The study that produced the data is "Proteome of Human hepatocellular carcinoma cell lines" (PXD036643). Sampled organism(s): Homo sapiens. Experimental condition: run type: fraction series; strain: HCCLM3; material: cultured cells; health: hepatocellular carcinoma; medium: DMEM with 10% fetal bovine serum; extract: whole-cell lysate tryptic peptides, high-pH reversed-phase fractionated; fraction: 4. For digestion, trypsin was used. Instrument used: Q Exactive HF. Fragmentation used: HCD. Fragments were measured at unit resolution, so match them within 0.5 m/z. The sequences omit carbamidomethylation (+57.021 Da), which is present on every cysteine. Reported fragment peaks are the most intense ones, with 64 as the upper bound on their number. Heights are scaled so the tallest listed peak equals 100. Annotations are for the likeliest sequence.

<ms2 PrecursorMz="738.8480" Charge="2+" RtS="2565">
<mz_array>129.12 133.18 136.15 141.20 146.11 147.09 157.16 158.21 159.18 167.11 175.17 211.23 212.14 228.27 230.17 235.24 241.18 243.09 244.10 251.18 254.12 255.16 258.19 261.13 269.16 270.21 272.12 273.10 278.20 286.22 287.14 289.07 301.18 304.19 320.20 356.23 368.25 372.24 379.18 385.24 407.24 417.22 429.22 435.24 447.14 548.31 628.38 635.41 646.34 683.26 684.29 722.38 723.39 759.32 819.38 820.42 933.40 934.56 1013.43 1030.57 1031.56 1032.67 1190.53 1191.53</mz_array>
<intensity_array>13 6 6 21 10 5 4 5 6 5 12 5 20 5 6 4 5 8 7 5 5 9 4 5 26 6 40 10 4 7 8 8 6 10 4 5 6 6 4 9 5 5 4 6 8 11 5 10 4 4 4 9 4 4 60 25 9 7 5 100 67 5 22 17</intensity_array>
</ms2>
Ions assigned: 175.17 = y1 +R, 272.12 = y2 +P, 385.24 = y3 +I, 548.31 = y4 +Y, 635.41 = y5 +S, 722.38 = y6 +S, 819.38 = y7 +P, 933.40 = y8 +N, 1030.57 = y9 +P, 1190.53 = y10 +C, 159.18 = b2 +GT, 287.14 = b3 +Q, 447.14 = b4 +C, 157.16 = y1-H2O, 254.12 = y2-H2O, 255.16 = y2-NH3, 368.25 = y3-NH3, 1013.43 = y9-NH3, 141.20 = b2-H2O, 269.16 = b3-H2O, 429.22 = b4-H2O, 136.15 = imm(Y), 723.39 = y6 iso1, 820.42 = y7 iso1, 934.56 = y8 iso1, 1031.56 = y9 iso1, 1191.53 = y10 iso1
Hits:
- GTQCPNPSSYIPR (almost certain, 99%)
Molecular formula: C62H97N19O21S; Precursor mass error: -0.9 ppm; Backbone bonds with an ion: 11 of 12; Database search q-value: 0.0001